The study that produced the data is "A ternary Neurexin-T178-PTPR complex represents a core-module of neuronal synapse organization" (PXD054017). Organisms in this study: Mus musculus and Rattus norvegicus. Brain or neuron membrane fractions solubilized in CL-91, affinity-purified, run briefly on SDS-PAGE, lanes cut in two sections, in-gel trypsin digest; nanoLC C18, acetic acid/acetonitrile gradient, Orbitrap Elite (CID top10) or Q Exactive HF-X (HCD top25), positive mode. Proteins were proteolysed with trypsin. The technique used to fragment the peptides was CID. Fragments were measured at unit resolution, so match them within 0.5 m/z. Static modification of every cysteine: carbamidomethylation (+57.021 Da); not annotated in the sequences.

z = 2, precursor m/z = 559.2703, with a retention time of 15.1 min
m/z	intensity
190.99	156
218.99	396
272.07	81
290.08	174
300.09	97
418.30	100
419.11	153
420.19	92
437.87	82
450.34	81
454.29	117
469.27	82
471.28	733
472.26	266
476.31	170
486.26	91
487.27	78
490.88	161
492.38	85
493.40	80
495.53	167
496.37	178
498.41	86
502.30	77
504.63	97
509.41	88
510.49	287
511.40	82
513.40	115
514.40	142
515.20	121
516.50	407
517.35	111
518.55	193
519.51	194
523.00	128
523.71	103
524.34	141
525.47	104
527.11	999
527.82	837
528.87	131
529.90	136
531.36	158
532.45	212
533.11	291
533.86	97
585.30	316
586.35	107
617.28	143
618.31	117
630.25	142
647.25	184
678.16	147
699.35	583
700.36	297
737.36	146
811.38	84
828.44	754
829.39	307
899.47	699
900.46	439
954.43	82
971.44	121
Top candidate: M[Oxidation]AAENNPNIK
P(correct): 99%
Chemical formula: C45H76N14O17S; Mass error: +2.4 ppm; Matched intensity: 46%; Backbone bonds with an ion: 6 of 9; Peptide ends: one end was not made by the enzyme; Residues whose order the peaks leave open: M1-A2, P7-I9
Labelled peaks: 190.99 -> a2, 218.99 -> b2, 272.07 -> b3-H2O, 290.08 -> b3, 419.11 -> b4, 450.34 -> y8(2+), 471.28 -> y4, 472.26 -> y4 13C, 533.11 -> b5, 585.30 -> y5, 586.35 -> y5 13C, 647.25 -> b6, 699.35 -> y6, 700.36 -> y6 13C, 811.38 -> y7-NH3, 828.44 -> y7, 829.39 -> y7 13C, 899.47 -> y8, 900.46 -> y8 13C, 971.44 -> b9